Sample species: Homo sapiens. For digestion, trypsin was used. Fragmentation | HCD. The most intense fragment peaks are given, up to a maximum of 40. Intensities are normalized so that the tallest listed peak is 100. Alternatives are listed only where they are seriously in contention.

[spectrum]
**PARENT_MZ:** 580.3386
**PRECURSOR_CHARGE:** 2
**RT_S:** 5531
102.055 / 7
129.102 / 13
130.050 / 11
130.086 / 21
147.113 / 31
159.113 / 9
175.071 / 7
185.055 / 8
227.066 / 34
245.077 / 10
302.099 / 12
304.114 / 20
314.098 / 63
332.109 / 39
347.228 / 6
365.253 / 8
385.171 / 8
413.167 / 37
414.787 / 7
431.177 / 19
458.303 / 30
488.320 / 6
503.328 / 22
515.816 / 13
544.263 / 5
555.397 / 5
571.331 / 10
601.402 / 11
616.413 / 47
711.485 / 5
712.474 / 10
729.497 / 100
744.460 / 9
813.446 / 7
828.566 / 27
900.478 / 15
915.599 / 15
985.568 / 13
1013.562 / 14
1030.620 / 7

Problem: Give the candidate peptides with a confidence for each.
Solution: (ac)-SDSVILRSIK
Estimated confidence: 99%

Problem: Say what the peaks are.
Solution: 102.055 (a_1) | 129.102 (y_1-18) | 130.050 (b_1) | 130.086 (y_1-17) | 147.113 (y_1) | 227.066 (b_2-18) | 245.077 (b_2) | 304.114 (a_3) | 314.098 (b_3-18) | 332.109 (b_3) | 347.228 (y_3) | 365.253 (y_6^2+) | 413.167 (b_4-18) | 414.787 (y_7^2+) | 431.177 (b_4) | 458.303 (y_8^2+) | 503.328 (y_4) | 515.816 (y_9^2+) | 544.263 (b_5) | 571.331 (precursor-18^2+) | 616.413 (y_5) | 711.485 (y_6-18) | 712.474 (y_6-17) | 729.497 (y_6) | 813.446 (b_7) | 828.566 (y_7) | 900.478 (b_8) | 915.599 (y_8) | 985.568 (a_9) | 1013.562 (b_9) | 1030.620 (y_9)

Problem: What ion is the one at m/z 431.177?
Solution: The ion observed at m/z 431.177 is b_4. It represents the first 4 residues (SDSV), charge 1+.

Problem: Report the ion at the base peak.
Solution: m/z 729.497 is due to y_6, that is, the last 6 residues (ILRSIK), charge 1+.

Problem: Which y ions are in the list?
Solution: y1, y3, y4, y5, y6, y7, y8 and y9.